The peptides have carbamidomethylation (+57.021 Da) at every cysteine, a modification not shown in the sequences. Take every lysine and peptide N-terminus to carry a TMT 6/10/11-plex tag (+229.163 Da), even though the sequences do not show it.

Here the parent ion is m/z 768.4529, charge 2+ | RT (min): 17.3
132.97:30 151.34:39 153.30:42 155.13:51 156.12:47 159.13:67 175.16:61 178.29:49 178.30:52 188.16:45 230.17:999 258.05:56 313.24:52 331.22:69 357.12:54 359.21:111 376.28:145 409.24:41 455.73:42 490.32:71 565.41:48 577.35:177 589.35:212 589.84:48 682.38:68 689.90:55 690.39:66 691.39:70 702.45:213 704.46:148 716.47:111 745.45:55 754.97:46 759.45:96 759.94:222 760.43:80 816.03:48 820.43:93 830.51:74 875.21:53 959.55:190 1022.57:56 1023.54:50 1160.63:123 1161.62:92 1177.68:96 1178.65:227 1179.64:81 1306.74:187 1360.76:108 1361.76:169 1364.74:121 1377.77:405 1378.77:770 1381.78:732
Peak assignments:
376.28 y1
490.32 y2
577.35 y3
820.43 y5
1177.68 y6
589.35 y6++
359.21 b1
716.47 b2
830.51 b3
959.55 b4
1160.63 b6
331.22 a1
759.45 prec-H2O++
759.94 prec-NH3++
230.17 intact tag
Hits:
1. EKNESNK (0.98)
PTMs: only the fixed ones | Formula: C57[13C]12H117N14[15N]3O21 | Calculated monoisotopic mass: 1534.8924 Da | Share of listed intensity explained: 37% | Bonds covered: 6 of 6 | Order not fixed by the main ion series: none

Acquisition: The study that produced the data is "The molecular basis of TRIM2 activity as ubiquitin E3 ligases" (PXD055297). The study covers Homo sapiens and Mus musculus. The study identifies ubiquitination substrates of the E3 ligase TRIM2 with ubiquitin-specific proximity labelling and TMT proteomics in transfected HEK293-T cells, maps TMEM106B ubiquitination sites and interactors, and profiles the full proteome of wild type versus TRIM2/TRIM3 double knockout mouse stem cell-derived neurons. Sample conditions: method: TMT isobaric labelling, high pH reversed-phase fractionation, nanoLC-MS/MS DDA; fraction: fraction 10. Enzyme: trypsin. The method of fragmentation was HCD.